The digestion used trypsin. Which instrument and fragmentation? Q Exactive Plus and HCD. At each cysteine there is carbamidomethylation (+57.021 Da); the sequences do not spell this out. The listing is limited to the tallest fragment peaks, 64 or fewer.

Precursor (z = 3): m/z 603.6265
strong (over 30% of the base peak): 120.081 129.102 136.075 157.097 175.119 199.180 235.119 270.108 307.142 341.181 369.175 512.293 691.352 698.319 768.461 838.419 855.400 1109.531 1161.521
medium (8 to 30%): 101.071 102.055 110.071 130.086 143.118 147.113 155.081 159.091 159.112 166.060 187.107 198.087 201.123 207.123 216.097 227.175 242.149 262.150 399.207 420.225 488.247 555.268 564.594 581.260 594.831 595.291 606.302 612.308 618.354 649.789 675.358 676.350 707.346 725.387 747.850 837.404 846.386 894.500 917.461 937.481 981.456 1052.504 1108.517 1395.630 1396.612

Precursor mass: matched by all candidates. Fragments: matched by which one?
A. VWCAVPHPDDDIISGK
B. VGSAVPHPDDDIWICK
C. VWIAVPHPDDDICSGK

VGSAVPHPDDDIWICK, choice B.

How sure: 99%
Annotation: 1161.521: y9, 129.102: a2, 698.319: y11(2+), 307.142: y2, 855.400: y15(2+), 157.097: b2, 159.091: imm(W), 147.113: y1, 110.071: imm(H), 1395.630: y11, 198.087: int GSA-H2O, 216.097: int GSA, 130.086: y1-NH3, 606.302: y4, 846.386: y15-H2O(2+), 420.225: y3, 747.850: y12(2+), 649.789: y10(2+), 581.260: y9(2+)